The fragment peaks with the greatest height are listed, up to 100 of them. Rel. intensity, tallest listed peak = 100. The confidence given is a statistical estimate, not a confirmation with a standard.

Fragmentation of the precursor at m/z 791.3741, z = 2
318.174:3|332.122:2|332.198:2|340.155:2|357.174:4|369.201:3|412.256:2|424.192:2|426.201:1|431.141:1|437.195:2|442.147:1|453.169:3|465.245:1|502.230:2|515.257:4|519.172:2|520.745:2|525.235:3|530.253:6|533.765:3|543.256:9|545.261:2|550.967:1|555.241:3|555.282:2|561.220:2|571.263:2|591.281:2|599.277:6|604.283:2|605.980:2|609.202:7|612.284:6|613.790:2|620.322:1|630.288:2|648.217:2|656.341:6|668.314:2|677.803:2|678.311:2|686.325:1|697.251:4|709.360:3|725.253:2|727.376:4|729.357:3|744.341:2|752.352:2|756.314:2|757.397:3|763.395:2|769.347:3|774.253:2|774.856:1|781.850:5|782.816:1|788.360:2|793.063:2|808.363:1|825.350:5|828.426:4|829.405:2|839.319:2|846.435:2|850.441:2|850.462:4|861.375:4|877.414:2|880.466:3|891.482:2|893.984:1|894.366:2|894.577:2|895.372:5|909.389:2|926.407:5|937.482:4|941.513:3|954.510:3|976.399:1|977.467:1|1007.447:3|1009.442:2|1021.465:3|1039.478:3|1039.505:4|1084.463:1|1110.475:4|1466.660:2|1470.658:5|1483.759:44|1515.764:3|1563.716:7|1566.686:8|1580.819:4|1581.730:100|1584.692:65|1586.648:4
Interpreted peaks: y3 318.174 | y5 530.253 | y6 697.251 | y7 825.350 | y8 926.407 | y9 1039.478 | y11(2+) 677.803 | b3 357.174 | b4 543.256 | b5 656.341 | b6 757.397 | y6-H3PO4 599.277 | y7-H3PO4 727.376 | y8-H3PO4 828.426 | y8-NH3 909.389 | y9-H3PO4 941.513 | y9-H2O 1021.465 | y10-H2O(2+) 604.283 | b3-NH3 340.155 | b8-H3PO4 954.510 | a4 515.257 | precursor 1581.730 | y11(2+)+i 678.311
Leading candidate: INEWLTKS(ph)PDGNK (99%)
Elemental formula: C66H105N18O25P
Calculated mass: 1580.7236 Da
Mass error: +6.4 ppm
Explained intensity: 38%
Bonds covered: 8 of 12
Protein's organism: Mus musculus
Stretches of unproven order: I1-N2, P9-D10, G11-K13

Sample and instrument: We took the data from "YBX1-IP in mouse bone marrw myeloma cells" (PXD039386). Organism: Mus musculus. Cell lysis, YBX1 immunoprecipitation, SDS-PAGE, in-gel reduction (DTT), alkylation (iodoacetamide) and trypsin digestion, peptide extraction with acetonitrile/formic acid; LC-MS/MS on Q Exactive HF. Experimental condition: material: bone marrow myeloma cells; treatment: immunoprecipitation with anti-YBX1 antibody; extract: YBX1 immunoprecipitate, in-gel trypsin digest. The proteins were cleaved with trypsin. The fragmentation method was CID, and the measurements were made on Q Exactive HF.